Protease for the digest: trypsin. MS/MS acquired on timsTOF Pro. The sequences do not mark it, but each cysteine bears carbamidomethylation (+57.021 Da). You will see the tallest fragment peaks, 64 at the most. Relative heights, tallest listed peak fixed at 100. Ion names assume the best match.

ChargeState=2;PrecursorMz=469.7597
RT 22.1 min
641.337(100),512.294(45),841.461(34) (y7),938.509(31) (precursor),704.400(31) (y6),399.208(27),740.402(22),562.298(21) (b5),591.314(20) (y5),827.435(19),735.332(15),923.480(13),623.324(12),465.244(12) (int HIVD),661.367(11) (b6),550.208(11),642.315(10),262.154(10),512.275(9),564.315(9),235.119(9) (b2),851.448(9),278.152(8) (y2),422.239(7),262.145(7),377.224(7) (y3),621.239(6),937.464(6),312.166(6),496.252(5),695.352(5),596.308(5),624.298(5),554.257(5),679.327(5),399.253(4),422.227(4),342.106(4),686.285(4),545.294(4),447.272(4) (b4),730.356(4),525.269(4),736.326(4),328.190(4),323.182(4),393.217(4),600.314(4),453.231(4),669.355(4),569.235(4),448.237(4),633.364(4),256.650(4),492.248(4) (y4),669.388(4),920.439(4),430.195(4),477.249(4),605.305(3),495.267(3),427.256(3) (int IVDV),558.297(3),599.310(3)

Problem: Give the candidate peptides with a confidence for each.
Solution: PHIVDVMK
Reliability: 0.99